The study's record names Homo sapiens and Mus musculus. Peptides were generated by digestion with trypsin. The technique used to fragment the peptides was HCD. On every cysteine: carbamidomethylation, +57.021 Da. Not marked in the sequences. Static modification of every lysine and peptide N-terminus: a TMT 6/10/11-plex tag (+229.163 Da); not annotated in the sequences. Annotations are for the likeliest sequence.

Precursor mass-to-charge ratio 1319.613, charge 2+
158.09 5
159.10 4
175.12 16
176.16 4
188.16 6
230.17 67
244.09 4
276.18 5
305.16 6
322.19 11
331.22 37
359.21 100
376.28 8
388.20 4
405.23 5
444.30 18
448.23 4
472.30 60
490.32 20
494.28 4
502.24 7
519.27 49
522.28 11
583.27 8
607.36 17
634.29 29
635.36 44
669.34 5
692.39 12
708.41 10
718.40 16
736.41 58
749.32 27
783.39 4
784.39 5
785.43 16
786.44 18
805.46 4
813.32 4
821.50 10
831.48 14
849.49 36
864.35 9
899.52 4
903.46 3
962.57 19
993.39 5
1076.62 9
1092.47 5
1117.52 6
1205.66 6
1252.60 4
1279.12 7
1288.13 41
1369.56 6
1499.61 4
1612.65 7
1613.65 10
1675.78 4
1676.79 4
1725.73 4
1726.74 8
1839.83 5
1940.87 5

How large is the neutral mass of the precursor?
Applying (m/z − 1.00728) × 2 yields 2637.211 Da.

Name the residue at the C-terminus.
Arginine, i.e. R.

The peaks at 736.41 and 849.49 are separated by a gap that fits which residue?
Observed 113.08, residue mass 113.08, matched to leucine or isoleucine (L/I).

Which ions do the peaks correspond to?
158.09 is y1-NH3, 175.12 is y1, 230.17 is whole tag, 244.09 is int NE, 305.16 is y2-NH3, 322.19 is y2, 331.22 is a1, 359.21 is b1, 405.23 is y3-CH4SO, 444.30 is a2, 472.30 is b2, 519.27 is y4-CH4SO, 583.27 is y4, 607.36 is a3, 634.29 is y5-CH4SO, 635.36 is b3, 708.41 is a4, 718.40 is b4-H2O, 736.41 is b4, 749.32 is y6-CH4SO, 813.32 is y6, 821.50 is a5, 831.48 is b5-H2O, 849.49 is b5, 864.35 is y7-CH4SO, 962.57 is b6, 993.39 is y8-CH4SO, 1076.62 is b7, 1205.66 is b8, 1369.56 is y11-CH4SO, 1612.65 is y13-CH4SO, 1613.65 is y13-CH4SO M+1, 1725.73 is y14-CH4SO, 1726.74 is y14-CH4SO M+1

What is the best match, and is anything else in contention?
ELYTLLNENYVEDDDNM[Oxidation]FR (0.99)